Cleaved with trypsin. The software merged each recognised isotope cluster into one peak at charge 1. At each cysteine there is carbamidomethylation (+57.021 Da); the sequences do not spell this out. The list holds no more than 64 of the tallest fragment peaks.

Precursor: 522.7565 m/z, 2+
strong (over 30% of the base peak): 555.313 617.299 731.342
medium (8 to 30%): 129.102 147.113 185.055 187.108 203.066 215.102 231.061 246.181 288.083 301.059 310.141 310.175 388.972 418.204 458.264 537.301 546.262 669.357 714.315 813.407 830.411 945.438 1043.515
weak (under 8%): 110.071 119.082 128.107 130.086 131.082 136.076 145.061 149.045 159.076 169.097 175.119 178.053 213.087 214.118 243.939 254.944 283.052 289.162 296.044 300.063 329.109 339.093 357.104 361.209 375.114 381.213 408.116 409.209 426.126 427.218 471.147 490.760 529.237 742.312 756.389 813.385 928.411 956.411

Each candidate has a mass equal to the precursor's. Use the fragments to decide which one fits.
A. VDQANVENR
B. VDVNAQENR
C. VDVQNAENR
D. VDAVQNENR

(B)
Matched ions (b and y): 6 for A, 9 for B, 7 for C and 6 for D.

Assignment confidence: 99%
Peak labels: y1 = 175.119; a2 = 187.108; b2 = 215.102; y2 = 289.162; y3 = 418.204; y4-NH3 = 529.237; y4 = 546.262; y5 = 617.299; y6-NH3 = 714.315; y6 = 731.342; y7-NH3 = 813.385; y7 = 830.411; y8-NH3 = 928.411; y8 = 945.438